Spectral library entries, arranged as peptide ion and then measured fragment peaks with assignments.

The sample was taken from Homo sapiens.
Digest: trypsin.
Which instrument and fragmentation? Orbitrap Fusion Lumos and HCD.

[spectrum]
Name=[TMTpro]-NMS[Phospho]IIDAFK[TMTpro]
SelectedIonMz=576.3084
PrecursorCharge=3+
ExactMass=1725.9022
#Product m/z, Abund, Ion
120.080, 16, imm(F)
138.091, 2, 
155.117, 4, 
159.076, 4, internal DA-CO
178.395, 7, 
178.402, 3, 
183.112, 1, 
187.071, 2, internal DA
191.117, 3, 
201.123, 2, internal ID-CO
221.076, 3, 
229.118, 8, internal ID
230.169, 4, 
233.179, 2, 
286.158, 1, 
299.697, 8, y2++
300.155, 3, internal IDA
301.649, 3, 
305.214, 5, cleaved tag
310.163, 16, 
338.710, 2, 
344.194, 7, 
352.205, 3, 
352.707, 100, 
366.705, 24, 
388.288, 3, 
401.217, 1, 
409.249, 5, 
418.299, 2, 
419.257, 11, b1+
423.749, 2, 
450.316, 2, 
451.319, 69, y1+
461.303, 1, 
472.248, 2, 
480.760, 23, 
522.303, 2, a2+
531.382, 5, 
533.849, 1, 
550.297, 11, b2+
567.323, 2, 
582.359, 1, 
598.387, 48, y2+
618.314, 1, 
619.318, 40, b3-H3PO4+
669.424, 19, y3+
677.356, 2, 
704.407, 13, 
717.294, 1, b3+
731.401, 2, 
732.401, 65, b4-H3PO4+
766.440, 2, y4-H2O+
784.450, 30, y4+
791.497, 3, 
817.492, 1, 
830.376, 2, b4+
845.484, 6, b5-H3PO4+
861.477, 2, 
897.534, 3, y5+
960.512, 8, b6-H3PO4+
1031.548, 4, b7-H3PO4+
1058.489, 2, b6+
1059.491, 2, b6+ isotope
1129.525, 1, b7+
Conf.: 0.99